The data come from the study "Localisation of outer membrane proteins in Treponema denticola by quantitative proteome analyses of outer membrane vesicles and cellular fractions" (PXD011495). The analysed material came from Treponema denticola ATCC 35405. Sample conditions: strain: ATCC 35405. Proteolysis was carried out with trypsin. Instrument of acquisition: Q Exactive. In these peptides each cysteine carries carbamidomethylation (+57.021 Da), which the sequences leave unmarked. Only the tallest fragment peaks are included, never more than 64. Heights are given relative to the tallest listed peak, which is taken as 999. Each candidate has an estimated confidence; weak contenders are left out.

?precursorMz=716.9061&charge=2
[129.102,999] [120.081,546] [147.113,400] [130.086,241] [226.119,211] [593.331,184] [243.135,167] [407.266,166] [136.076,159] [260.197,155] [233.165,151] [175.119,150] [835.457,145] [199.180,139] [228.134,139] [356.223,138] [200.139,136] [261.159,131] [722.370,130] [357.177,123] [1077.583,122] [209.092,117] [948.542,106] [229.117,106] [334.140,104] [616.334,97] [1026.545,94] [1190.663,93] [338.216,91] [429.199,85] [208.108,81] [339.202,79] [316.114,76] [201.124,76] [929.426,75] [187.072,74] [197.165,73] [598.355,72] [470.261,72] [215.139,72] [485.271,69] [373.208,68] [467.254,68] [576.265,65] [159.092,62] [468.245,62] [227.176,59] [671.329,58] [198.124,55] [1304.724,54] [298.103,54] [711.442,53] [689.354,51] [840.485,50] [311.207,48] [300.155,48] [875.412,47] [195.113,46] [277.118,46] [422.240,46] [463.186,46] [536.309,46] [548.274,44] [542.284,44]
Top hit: KNIELLEGEFIK (secure)
Modifications: none | Molecular formula: C66H109N15O20 | Calculated monoisotopic mass: 1431.7973 Da | Precursor mass error: +0.2 ppm | Explained intensity: 77% | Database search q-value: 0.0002 | From protein: Uncharacterized protein (TDE_2293, Q73KC5) | Species: Treponema denticola | Measured neutral mass: 1431.798 Da
Assigned peaks:
imm. F: 120.081
y1-18: 129.102
y1-17: 130.086
y1: 147.113
internal EG: 187.072
internal LL-28: 199.180
internal NI-28: 200.139
internal IE-28: 215.139
b2-17: 226.119
internal LL: 227.176
internal NI: 228.134
internal FI-28: 233.165
internal IE: 243.135
y2: 260.197
internal FI: 261.159
internal EF: 277.118
internal EGE-18: 298.103
internal LEG: 300.155
internal EGE: 316.114
internal GEF: 334.140
b3-18: 338.216
b3-17: 339.202
internal NIE: 357.177
y3: 407.266
internal LEGE: 429.199
internal EGEF: 463.186
b4-17: 468.245
internal NIEL: 470.261
b4: 485.271
y4: 536.309
y5: 593.331
b5: 598.355
b6: 711.442
y6: 722.370
y7: 835.457
b7: 840.485
y8: 948.542
b9: 1026.545
y9: 1077.583
y10: 1190.663
y11: 1304.724